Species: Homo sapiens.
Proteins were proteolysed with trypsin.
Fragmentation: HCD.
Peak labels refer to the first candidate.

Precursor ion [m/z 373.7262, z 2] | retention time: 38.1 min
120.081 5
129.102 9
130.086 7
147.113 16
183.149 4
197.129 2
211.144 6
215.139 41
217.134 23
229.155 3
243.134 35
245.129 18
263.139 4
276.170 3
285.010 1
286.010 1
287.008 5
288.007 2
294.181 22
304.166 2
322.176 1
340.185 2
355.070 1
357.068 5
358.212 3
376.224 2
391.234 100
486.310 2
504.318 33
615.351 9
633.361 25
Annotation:
Imm-F: 120.081
y1-18: 129.102
y1-17: 130.086
y1: 147.113
internal IP-28: 183.149
internal IP: 211.144
a2: 215.139
internal PF-28: 217.134
b2: 243.134
internal PF: 245.129
y2-18: 276.170
y2: 294.181
internal EIP-18: 322.176
internal EIP: 340.185
internal IPF: 358.212
y3: 391.234
y4-18: 486.310
y4: 504.318
y5-18: 615.351
y5: 633.361
Candidate sequences: {"IEIPFK": "75%", "LELPFK": "25%"}
These differ only by I and L, which have the same mass.